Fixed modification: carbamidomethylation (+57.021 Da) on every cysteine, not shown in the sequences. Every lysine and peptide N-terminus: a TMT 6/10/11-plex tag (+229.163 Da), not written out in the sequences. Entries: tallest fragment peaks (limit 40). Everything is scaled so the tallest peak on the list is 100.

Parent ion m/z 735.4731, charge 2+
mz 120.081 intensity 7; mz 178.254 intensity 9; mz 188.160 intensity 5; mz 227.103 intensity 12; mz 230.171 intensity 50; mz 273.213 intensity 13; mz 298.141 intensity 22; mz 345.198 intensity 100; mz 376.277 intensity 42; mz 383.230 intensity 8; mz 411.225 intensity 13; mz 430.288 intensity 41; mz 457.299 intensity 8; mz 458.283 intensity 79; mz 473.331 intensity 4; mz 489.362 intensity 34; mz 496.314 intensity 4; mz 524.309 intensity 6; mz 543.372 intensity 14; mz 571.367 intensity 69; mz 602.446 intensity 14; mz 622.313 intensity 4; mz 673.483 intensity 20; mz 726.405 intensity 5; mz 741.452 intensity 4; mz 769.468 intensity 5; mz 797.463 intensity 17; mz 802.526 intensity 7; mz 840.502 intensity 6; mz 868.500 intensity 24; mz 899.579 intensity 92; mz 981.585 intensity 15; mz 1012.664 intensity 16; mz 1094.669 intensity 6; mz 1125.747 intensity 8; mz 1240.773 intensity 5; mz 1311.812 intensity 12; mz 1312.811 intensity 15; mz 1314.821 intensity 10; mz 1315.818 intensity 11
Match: DILPEAILK
Confidence: confident, 99%
Could also be: n/a
Modified residues: only the fixed ones
Elemental formula: C63[13C]8H122N12[15N]2O18
Calculated mass: 1468.9271 Da
Intensity explained: 85%
Protein match: UPF0735 ACT domain-containing protein DSY2247 (DSY2247, Q24VA6)
Location: 16-24
Organism: Desulfitobacterium hafniense
Observed mass: 1468.932 Da
Residues the ladder does not order: none
Peak annotations: b1 = 345.198, y6 = 899.579, b2 = 458.283, b3 = 571.367, cleaved tag = 230.171, y1 = 376.277, a2 = 430.288, y2 = 489.362, b6 = 868.500, internal-PEA = 298.141, y4 = 673.483, b5 = 797.463, y7 = 1012.664, b7 = 981.585, y3 = 602.446, a3 = 543.372, internal-LPEA = 411.225, internal-PE = 227.103, y8 = 1125.747, y5 = 802.526, a6 = 840.502, b8 = 1094.669, internal-PEAIL = 524.309, a5 = 769.468

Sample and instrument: organism=Desulfitobacterium hafniense DCB-2. Sample conditions: strain: DCB-2; material: cells; extract: OFF-Gel peptide fraction; fraction: 01. For digestion, trypsin was used. Instrument and fragmentation method: Orbitrap Fusion Lumos, HCD.